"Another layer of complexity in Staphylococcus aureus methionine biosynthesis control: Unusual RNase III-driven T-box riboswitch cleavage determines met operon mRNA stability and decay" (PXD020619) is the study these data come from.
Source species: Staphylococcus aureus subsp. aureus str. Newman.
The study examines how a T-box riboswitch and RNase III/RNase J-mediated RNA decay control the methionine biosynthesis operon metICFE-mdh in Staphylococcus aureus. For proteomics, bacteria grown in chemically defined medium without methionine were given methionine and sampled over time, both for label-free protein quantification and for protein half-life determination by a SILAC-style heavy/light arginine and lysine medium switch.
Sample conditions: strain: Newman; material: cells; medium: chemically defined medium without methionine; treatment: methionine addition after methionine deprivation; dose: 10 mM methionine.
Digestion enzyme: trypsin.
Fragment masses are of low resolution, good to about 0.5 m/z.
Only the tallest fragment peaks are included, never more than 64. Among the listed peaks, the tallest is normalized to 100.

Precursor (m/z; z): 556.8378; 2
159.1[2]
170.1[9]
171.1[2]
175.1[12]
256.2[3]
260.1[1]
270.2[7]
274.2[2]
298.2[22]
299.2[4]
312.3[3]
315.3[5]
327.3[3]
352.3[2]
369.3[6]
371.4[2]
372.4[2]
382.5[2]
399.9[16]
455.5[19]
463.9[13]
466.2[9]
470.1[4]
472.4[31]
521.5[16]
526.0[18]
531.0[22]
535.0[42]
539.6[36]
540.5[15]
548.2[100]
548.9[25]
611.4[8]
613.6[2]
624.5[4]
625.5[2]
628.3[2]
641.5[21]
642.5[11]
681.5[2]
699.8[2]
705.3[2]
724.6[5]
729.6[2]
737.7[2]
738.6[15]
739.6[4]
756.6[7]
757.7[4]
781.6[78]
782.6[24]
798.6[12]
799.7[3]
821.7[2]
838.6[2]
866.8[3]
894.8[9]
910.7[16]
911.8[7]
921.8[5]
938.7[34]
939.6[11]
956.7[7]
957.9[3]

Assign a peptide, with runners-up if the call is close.
WKGIRPTVR
Reliability: confident, 99%

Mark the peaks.
| m/z | ion |
|---|---|
| 548.2 | p-H2O++ |
| 781.6 | y7-NH3 |
| 938.7 | b8 |
| 472.4 | y4 |
| 782.6 | y7-NH3 13C |
| 298.2 | b2-NH3 |
| 641.5 | b5 |
| 399.9 | y7++ |
| 910.7 | a8 |
| 738.6 | b6 |
| 463.9 | y8++ |
| 798.6 | y7 |
| 175.1 | y1 |
| 939.6 | b8 13C |
| 642.5 | b5 13C |
| 611.4 | y5-NH3 |
| 315.3 | b2 |
| 724.6 | y6-NH3 |
| 921.8 | b8-NH3 |
| 739.6 | b6 13C |
| 624.5 | b5-NH3 |
| 799.7 | y7 13C |
| 256.2 | y2-H2O |
| 274.2 | y2 |
| 371.4 | y6++ |
| 821.7 | b7-H2O |
| 625.5 | b5-NH3 13C |

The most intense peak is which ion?
m/z 548.2 is identified as p-H2O++, representing the whole peptide after loss of water.

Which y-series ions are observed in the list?
y1, y2, y4, y6, y7 and y8.

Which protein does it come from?
Large ribosomal subunit protein uL2 (rplB, A6QJ89), residues 213 to 221.